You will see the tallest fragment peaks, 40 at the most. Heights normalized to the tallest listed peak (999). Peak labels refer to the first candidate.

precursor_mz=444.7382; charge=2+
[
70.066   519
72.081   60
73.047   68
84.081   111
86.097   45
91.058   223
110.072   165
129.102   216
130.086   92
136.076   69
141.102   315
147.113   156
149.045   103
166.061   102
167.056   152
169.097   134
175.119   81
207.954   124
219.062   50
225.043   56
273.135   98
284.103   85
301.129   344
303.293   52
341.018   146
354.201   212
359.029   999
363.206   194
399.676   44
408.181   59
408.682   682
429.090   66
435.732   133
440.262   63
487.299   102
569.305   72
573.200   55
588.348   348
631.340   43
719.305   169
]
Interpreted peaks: 86.097 is immonium L/I, 110.072 is immonium H, 136.076 is immonium Y, 175.119 is y_1+, 273.135 is a_2+, 301.129 is b_2+, 354.201 is y_6-H2O++, 363.206 is y_6++, 435.732 is precursor-H2O++, 487.299 is y_4+, 588.348 is y_5+
Best match: YHTAIQR (confidence 0.98)
Modifications: none; Chemical formula: C39H61N13O11; Precursor mass error: +0.6 ppm; Explained intensity: 26%; Bond coverage: 4 of 6; Protein: Ladinin-1 (Lad1, P57016); Residues: 422-428; Precursor neutral mass: 887.462 Da

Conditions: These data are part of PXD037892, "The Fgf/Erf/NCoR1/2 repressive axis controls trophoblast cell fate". The sample was obtained from Mus musculus. Sample conditions: strain: TSGFP trophoblast stem cell line; material: trophoblast stem cells; genotype: Tbl1x-3xFlag overexpression; treatment: PD0325901; dose: 3 µM; extract: anti-FLAG co-immunoprecipitation of nuclear extract, on-bead digest; method: Q Exactive HF. Digested with trypsin. Spectra were acquired by HCD fragmentation.